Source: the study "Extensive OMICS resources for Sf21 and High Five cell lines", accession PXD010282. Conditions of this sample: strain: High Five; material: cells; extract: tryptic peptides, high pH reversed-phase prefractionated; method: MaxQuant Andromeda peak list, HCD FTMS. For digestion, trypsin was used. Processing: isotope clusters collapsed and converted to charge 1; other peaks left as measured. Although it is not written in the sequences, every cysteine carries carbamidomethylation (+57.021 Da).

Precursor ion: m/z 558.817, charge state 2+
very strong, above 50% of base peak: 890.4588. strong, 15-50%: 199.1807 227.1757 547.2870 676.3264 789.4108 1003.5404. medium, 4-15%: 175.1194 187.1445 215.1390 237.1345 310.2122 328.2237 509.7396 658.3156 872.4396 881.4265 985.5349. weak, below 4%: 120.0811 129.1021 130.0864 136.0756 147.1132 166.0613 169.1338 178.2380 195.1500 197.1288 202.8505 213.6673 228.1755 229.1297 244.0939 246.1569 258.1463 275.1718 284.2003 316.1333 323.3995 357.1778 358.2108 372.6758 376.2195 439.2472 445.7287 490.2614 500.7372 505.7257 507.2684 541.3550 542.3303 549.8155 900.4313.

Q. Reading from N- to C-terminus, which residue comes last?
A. K (lysine).

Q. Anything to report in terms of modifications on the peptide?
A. None to report.

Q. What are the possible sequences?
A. ILTLEGNTQK 99%

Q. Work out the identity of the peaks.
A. y1-H2O at 129.1021 | y1-NH3 at 130.0864 | y1 at 147.1132 | int. LT-CO at 187.1445 | int. LT-H2O at 197.1288 | a2 at 199.1807 | int. LT at 215.1390 | b2 at 227.1757 | y2-NH3 at 258.1463 | y2 at 275.1718 | b3-H2O at 310.2122 | b3 at 328.2237 | y3-H2O at 358.2108 | y3 at 376.2195 | y8++ at 445.7287 | y4 at 490.2614 | y5 at 547.2870 | p-H2O++ at 549.8155 | y6-H2O at 658.3156 | y6 at 676.3264 | y7 at 789.4108 | y8 at 890.4588 | y9-H2O at 985.5349 | y9 at 1003.5404